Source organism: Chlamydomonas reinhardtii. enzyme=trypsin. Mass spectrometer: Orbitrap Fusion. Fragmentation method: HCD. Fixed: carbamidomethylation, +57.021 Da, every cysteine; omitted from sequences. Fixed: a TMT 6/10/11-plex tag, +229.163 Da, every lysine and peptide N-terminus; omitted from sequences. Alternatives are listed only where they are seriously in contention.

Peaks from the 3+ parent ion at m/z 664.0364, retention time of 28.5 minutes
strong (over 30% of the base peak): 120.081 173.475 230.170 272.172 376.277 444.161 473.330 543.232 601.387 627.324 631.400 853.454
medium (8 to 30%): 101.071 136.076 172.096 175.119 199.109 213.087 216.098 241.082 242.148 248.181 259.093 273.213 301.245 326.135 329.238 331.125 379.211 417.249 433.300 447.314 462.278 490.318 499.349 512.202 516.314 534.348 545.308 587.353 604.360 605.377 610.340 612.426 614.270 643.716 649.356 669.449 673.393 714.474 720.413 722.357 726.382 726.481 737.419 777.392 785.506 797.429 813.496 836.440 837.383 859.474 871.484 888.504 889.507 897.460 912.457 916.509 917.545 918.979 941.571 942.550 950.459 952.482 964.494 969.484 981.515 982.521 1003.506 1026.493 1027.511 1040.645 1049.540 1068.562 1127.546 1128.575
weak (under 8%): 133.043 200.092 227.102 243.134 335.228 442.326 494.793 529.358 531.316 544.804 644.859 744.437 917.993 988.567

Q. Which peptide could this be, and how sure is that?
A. VLGLGGSQVIDYTADPR
Confidence in the match: 0.90

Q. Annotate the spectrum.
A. y1 (175.119); y2 (272.172); y6 (722.357); y7 (837.383); y8 (950.459); y9 (1049.540); b1 (329.238); b2 (442.326); b3 (499.349); b4 (612.426); b5 (669.449); b6 (726.481); b7 (813.496); b8 (941.571); b9 (1040.645); a1 (301.245); Q immonium (101.071); Y immonium (136.076); intact tag (230.170)

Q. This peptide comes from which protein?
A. Glucose-6-phosphate 1-epimerase (CHLRE_05g234651v5, A0A2K3DSM7), residues 485 to 501.